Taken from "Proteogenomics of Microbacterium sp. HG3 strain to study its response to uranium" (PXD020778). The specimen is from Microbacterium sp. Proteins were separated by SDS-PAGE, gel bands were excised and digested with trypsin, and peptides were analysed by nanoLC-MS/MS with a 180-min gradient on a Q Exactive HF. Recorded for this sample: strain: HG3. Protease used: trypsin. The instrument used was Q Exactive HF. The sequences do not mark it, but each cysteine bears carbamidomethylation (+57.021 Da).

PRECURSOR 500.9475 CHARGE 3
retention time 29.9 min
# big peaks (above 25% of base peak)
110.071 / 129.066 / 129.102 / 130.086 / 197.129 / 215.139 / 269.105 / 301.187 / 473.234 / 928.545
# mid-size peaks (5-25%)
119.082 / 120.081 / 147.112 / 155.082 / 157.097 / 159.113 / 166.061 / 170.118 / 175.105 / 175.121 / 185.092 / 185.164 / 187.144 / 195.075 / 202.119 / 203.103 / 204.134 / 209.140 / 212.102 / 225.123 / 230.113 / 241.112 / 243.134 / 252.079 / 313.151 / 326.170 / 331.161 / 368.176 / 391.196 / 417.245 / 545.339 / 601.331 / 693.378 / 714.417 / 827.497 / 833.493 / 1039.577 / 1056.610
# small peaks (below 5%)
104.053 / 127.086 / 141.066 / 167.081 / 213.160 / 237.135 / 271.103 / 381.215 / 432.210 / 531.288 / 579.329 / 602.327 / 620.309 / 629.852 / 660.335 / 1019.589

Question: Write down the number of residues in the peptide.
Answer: A total of 14 residues.

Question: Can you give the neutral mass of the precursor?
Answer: 1499.821 Da, where the mass equals 3 times (m/z − 1.00728).

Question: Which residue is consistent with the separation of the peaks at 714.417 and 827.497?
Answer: The observed gap, 113.080, agrees with the residue mass of leucine or isoleucine (L/I), 113.084.

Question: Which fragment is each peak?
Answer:
| m/z | ion |
|---|---|
| 147.112 | y1+ +K |
| 301.187 | y3+ +GP |
| 473.234 | y5+ +GD |
| 601.331 | y6+ +K |
| 714.417 | y7+ +I |
| 827.497 | y8+ +L |
| 928.545 | y9+ +T |
| 1056.610 | y10+ +Q |
| 579.329 | y11++ +T |
| 629.852 | y12++ +T |
| 243.134 | b2+ +EI |
| 129.102 | y1-H2O+ |
| 130.086 | y1-NH3+ |
| 1039.577 | y10-NH3+ |
| 225.123 | b2-H2O+ |
| 326.170 | b3-H2O+ |
| 215.139 | a2+ |
| 313.151 | TTQ-H2O internal |
| 331.161 | TTQ internal |
| 432.210 | TTQT internal |

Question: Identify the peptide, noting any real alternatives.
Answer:
1. EITTQTLIKGDGPK (98%)

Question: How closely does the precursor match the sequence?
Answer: m/z (calc) = 500.9471; error = +0.8 ppm.

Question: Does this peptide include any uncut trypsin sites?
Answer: 1 missed: after K9.

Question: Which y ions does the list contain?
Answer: y1, y3, y5, y6, y7, y8, y9, y10, y11 and y12.